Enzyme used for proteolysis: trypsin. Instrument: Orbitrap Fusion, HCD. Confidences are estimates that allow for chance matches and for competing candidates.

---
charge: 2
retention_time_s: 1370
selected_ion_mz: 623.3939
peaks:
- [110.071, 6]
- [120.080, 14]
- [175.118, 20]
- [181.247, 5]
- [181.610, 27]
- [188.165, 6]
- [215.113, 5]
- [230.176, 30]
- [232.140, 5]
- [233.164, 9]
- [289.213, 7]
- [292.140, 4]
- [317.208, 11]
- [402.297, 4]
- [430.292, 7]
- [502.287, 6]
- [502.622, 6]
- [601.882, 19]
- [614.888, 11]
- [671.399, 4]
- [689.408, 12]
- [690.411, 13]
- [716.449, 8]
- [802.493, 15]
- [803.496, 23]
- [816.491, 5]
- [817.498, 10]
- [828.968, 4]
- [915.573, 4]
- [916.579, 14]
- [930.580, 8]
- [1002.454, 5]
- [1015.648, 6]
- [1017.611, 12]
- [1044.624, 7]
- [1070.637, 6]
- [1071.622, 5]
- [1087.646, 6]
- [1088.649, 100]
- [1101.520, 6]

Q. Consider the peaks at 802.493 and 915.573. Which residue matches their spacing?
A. Subtraction gives 113.080, which matches the residue mass of leucine or isoleucine (L/I) (113.084).

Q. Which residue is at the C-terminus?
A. R, arginine.

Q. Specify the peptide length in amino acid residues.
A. The peptide is 10 residues long.

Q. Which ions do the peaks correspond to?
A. 175.118 [y1], 215.113 [y2-NH3], 232.140 [y2], 289.213 [a1], 317.208 [b1], 402.297 [a2], 430.292 [b2], 614.888 [precursor-NH3 2+], 671.399 [b5-H2O], 689.408 [b5], 802.493 [b6], 816.491 [y8], 915.573 [b7]

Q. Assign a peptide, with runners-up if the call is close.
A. [+229.1629]-SLTGTIIVGR (prob. 99%)

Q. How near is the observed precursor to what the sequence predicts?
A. From the calculated m/z, 623.3900, an error of +6.2 ppm follows.

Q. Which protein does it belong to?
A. Fumarate hydratase class I, anaerobic (fumB, P14407), residues 384 to 393.

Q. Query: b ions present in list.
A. b1, b2, b5, b6 and b7.

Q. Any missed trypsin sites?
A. Missed cleavages: none.